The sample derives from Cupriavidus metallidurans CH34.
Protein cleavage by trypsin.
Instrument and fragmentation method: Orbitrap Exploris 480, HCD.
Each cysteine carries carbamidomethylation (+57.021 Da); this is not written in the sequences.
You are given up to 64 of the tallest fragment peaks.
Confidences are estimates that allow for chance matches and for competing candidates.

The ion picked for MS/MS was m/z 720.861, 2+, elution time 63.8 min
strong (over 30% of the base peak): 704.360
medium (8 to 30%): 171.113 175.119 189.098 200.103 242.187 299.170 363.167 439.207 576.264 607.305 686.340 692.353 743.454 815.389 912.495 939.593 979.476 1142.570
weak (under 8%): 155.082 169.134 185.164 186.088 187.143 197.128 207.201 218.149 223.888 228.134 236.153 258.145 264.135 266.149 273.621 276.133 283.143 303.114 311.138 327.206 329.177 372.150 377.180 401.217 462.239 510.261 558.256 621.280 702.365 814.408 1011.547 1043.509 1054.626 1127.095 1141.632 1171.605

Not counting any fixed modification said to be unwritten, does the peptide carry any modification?
Modifications to report: none.

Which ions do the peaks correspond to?
y4+ (510.26), y5+ +P (607.31), y6+ +P (704.36), y8+ +FQ (979.48), y9+ +Y (1142.57), b2+ +VA (171.11), b3+ +Q (299.17), b4+ +Y (462.24), y2-H2O+ (258.15), y6-H2O+ (686.34), y7-H2O+ (814.41), y7-NH3+ (815.39), internal AQ (200.10), internal PPA (266.15), internal FQ (276.13), internal YF-CO (283.14), internal YF (311.14), internal AQY (363.17), internal PPAYE (558.26)

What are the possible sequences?
VAQYFQPPAYEK (99%)

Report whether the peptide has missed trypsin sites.
No, none.

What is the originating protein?
Sulfite reductase, beta subunit (Hemoprotein with two 4Fe-4S domains) (cysI, Q1LJI7), residues 289 to 300.

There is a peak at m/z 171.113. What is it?
The signal at m/z 171.113 is annotated b2+: the first 2 residues (VA), charge 1+.

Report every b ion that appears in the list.
b2, b3 and b4.